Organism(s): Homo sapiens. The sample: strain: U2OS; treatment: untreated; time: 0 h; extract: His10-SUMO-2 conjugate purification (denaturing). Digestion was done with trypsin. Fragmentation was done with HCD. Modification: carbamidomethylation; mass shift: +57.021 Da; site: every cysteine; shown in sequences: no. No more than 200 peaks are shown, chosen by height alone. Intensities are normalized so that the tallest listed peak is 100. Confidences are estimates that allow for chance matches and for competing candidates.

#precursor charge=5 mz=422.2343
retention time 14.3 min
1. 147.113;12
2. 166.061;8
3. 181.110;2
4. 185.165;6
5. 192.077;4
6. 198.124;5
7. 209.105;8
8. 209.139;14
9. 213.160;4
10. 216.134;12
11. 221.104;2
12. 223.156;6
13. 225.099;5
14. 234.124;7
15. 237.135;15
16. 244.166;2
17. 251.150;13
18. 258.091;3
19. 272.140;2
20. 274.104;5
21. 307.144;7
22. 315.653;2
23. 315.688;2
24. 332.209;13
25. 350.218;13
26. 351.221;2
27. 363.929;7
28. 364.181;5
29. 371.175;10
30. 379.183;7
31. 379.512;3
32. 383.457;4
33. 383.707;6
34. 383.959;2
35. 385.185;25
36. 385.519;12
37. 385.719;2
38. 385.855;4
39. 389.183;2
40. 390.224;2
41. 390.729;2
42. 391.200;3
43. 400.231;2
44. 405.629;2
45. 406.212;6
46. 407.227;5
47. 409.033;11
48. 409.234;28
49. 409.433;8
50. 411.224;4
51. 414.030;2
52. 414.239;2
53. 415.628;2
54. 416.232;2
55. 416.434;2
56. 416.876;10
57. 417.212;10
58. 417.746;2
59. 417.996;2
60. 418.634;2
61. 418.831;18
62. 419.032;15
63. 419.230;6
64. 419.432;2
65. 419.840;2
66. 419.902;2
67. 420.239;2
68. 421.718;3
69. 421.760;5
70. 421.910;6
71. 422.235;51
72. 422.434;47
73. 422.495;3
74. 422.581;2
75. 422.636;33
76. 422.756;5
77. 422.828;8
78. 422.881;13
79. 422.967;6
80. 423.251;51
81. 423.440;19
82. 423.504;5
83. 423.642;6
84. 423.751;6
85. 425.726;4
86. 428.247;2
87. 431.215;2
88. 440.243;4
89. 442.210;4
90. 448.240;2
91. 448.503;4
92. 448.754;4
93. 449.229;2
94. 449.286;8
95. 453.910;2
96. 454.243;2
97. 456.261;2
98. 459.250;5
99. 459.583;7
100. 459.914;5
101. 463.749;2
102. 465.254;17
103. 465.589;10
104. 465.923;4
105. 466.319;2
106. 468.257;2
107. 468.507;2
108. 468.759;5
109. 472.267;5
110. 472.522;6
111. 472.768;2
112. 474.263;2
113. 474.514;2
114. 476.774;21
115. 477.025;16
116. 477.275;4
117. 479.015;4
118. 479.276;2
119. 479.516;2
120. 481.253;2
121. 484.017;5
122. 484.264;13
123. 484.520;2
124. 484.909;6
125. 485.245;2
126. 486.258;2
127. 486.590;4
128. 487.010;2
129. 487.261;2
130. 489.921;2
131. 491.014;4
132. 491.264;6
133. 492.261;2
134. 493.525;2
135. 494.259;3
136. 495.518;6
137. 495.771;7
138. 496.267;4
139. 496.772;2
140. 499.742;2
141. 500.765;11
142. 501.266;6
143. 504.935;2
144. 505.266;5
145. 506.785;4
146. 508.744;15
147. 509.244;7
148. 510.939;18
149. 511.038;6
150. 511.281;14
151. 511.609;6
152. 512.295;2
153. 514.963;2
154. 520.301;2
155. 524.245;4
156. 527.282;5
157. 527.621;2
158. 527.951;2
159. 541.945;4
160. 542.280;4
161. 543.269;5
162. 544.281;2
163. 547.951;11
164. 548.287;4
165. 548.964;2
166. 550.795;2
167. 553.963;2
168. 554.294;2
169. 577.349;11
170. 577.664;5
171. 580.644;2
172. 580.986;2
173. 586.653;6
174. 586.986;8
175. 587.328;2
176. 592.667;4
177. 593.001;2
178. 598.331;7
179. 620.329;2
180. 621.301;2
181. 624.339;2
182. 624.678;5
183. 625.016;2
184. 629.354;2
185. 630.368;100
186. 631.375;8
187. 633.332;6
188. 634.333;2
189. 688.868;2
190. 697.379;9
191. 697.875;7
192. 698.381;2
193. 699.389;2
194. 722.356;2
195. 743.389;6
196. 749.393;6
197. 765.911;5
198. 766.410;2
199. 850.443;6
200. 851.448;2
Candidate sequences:
1. HVLVQHHRIHTGERPYK, 99%
Modifications: none; Molecular formula: C94H147N33O23; Species: Homo sapiens; Order not fixed by the main ion series: H1-V2, H7-R8, G12-R14, P15-Y16
What each peak is: 147.113 -> y1 | 209.139 -> a2 | 237.135 -> b2 | 332.209 -> b3-H2O | 350.218 -> b3 | 351.221 -> b3 13C | 407.227 -> y3 | 418.634 -> prec-H2O^5 | 418.831 -> prec-NH3^5 | 419.032 -> prec-NH3^5 13C | 419.230 -> prec-NH3^5 13C2 | 419.432 -> prec-NH3^5 13C3 | 419.902 -> b10+++ | 420.239 -> b10+++ 13C | 422.235 -> prec^5 | 422.434 -> prec^5 13C | 422.636 -> prec^5 13C2 | 425.726 -> y7++ | 449.286 -> b4 | 465.254 -> y11+++ | 465.589 -> y11+++ 13C | 465.923 -> y11+++ 13C2 | 494.259 -> y8++ | 495.771 -> b8-NH3++ | 510.939 -> y12+++ | 542.280 -> y9-NH3++ | 550.795 -> y9++ | 577.349 -> b5 | 586.653 -> y14+++ | 586.986 -> y14+++ 13C | 620.329 -> y10-NH3++ | 624.339 -> y15+++ | 624.678 -> y15+++ 13C | 625.016 -> y15+++ 13C2 | 629.354 -> b10++ | 688.868 -> y11-NH3++ | 697.379 -> y11++ | 697.875 -> y11++ 13C | 698.381 -> y11++ 13C2 | 699.389 -> b12-H2O++ | 749.393 -> y6 | 765.911 -> y12++ | 766.410 -> y12++ 13C | 850.443 -> y7 | 851.448 -> y7 13C